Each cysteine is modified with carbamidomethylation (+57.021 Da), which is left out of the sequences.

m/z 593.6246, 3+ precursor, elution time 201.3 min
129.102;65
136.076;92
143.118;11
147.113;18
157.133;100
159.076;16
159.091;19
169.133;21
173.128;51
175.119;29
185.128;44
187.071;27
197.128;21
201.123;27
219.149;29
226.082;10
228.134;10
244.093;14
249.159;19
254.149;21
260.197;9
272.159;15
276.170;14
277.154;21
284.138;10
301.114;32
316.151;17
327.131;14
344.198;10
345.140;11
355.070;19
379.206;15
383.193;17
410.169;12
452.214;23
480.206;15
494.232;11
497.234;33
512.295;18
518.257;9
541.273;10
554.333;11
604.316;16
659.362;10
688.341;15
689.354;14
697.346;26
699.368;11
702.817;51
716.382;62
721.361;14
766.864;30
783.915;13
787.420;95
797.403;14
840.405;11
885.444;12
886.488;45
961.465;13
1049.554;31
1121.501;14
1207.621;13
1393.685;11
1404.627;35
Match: VFKPWCDEYFFLK (secure, 99%)
Elemental formula: C89H119N17O20S | Calculated monoisotopic mass: 1777.8538 Da | Mass error: -1.0 ppm | Backbone bonds with an ion: 8 of 12 | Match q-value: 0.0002 | Neutral mass: 1777.852 Da | Order taken from the database: P4-W5, D7-Y9
Peaks accounted for:
147.113 y1
260.197 y2
554.333 y4
961.465 y7
1121.501 y8
1404.627 y10
702.817 y10^2+
766.864 y11^2+
840.405 y12^2+
129.102 y1-18
228.134 b4-17^2+
219.149 a2
136.076 Y immonium
159.091 W immonium
Probable co-eluting peptide: ALSIDAGTYVAGFSHLR/3 at m/z 593.31, with y1 175.119, b2 185.128, b3 272.159, y4 512.295, y5 659.362, y6 716.382, y7 787.420, y8 886.488, y9 1049.554, y11 1207.621, y13 1393.685

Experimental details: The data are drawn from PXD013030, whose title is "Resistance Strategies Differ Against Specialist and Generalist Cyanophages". The sample: organism: Synechococcus; treatment: uninfected. Protein cleavage by trypsin. Instrument used: Q Exactive. Fragmentation used: HCD.